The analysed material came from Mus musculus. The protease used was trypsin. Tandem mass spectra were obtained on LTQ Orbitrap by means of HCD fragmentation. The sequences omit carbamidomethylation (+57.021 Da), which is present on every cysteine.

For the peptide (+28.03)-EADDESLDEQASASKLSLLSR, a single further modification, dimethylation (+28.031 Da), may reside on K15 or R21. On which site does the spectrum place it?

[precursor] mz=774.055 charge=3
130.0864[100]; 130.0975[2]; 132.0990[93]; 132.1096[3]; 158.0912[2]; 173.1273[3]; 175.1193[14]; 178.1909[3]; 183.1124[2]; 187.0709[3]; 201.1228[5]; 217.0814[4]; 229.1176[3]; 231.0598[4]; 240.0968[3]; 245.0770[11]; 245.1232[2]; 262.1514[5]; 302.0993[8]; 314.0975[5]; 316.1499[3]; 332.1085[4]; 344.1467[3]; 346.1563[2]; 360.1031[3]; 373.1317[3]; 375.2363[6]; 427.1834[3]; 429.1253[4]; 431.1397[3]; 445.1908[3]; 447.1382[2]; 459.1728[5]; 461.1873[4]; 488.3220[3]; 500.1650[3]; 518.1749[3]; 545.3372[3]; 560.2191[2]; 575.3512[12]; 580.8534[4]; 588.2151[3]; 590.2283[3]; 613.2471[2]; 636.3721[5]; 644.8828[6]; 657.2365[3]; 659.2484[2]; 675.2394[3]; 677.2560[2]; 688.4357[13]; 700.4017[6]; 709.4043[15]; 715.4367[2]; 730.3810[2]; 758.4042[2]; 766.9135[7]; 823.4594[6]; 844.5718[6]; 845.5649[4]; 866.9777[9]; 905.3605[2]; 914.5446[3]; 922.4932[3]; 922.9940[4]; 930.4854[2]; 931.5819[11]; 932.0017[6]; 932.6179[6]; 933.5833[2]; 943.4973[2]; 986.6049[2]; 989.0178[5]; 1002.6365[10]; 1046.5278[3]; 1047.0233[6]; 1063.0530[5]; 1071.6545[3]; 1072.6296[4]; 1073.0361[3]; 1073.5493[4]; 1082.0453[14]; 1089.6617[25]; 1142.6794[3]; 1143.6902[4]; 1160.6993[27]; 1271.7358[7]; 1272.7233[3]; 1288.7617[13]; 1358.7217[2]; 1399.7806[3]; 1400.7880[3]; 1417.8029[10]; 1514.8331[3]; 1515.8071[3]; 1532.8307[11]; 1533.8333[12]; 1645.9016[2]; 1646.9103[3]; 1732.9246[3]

The modified residue is K15: (+28.03)-EADDESLDEQASASK(+28.03)LSLLSR. y1+ at 175.1193, y5+ at 575.3512 and y6+ at 688.4357: consistent with K15, not with R21.

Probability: 0.90
Fragment annotation: 130.0864 [a1+], 1160.6993 [y11+], 1089.6617 [y10+], 709.4043 [y13++], 175.1193 [y1+], 1082.0453 [y20++], 688.4357 [y6+], 1288.7617 [y12+], 575.3512 [y5+], 1533.8333 [y14+ isotope], 1532.8307 [y14+], 245.0770 [int. DE], 1002.6365 [y9+], 1417.8029 [y13+], 866.9777 [y16++], 302.0993 [int. ADD], 766.9135 [y14++], 1271.7358 [y12-NH3+], 644.8828 [y12++], 844.5718 [y7+], 1047.0233 [y19++ isotope], 823.4594 [y15++], 700.4017 [y13-H2O++], 375.2363 [y3+], 201.1228 [a2+], 262.1514 [y2+], 989.0178 [y18++], 636.3721 [y12-NH3++], 459.1728 [b4+], 314.0975 [int. DES-H2O], 332.1085 [int. DES], 580.8534 [y11++], 217.0814 [int. ES], 1072.6296 [y10-NH3+], 922.9940 [y17-NH3++], 231.0598 [int. DD], 1400.7880 [y13-NH3+], 1515.8071 [y14-NH3+], 1646.9103 [y15+ isotope], 229.1176 [b2+], 675.2394 [b6+], 1399.7806 [y13-H2O+], 545.3372 [y10++], 360.1031 [int. DDE], 316.1499 [a3+], 657.2365 [b6-H2O+], 1073.0361 [y20-H2O++], 187.0709 [int. AD], 1046.5278 [y19++], 588.2151 [b5+], 344.1467 [b3+], 922.4932 [y17-H2O++], 488.3220 [y4+], 445.1908 [int. DESL], 1071.6545 [y10-H2O+], 1514.8331 [y14-H2O+], 1142.6794 [y11-H2O+], 431.1397 [int. ADDE], 1645.9016 [y15+], 245.1232 [y2-NH3+], 447.1382 [int. DDES], 158.0912 [y1-NH3+], 758.4042 [y14-NH3++], 560.2191 [a5+]